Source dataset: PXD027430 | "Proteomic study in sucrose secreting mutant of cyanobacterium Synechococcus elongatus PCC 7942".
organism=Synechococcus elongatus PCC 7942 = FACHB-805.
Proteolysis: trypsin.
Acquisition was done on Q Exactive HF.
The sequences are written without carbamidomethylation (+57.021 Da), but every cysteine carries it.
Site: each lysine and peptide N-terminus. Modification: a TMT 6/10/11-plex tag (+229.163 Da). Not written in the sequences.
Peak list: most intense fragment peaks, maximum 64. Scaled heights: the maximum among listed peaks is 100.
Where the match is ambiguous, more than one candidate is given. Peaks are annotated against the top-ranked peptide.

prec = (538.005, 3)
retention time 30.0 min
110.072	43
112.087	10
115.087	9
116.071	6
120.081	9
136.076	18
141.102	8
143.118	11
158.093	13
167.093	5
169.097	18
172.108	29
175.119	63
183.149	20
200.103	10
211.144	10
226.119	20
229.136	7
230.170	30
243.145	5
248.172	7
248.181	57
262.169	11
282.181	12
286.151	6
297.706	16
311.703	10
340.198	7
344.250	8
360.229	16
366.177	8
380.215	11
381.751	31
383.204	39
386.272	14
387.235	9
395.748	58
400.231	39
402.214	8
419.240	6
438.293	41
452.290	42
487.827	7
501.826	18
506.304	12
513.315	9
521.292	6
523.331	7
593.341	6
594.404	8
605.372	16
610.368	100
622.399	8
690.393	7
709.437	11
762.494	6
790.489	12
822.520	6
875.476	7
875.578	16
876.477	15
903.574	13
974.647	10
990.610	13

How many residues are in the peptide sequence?
It contains 12 residues.

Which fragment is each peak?
175.119,y1
400.231,y3
513.315,y4
610.368,y5
709.437,y6
822.520,y7
990.610,y9
386.272,b1
523.331,b2
262.169,b2²⁺
622.399,b3
311.703,b3²⁺
360.229,b4²⁺
790.489,b5
395.748,b5²⁺
903.574,b6
452.290,b6²⁺
501.826,b7²⁺
158.093,y1-NH3
286.151,y2-NH3
383.204,y3-NH3
593.341,y5-NH3
506.304,b2-NH3
605.372,b3-NH3
387.235,b5-NH3²⁺
594.404,a3
762.494,a5
875.578,a6
141.102,internal-PA-CO
169.097,internal-PA
183.149,internal-PL-CO
211.144,internal-PL
226.119,internal-PQ
282.181,internal-PAL
110.072,imm H
112.087,imm R-NH3
230.170,whole tag

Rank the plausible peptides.
RHVPALVPLPQR
How sure: 0.99
Other candidates: none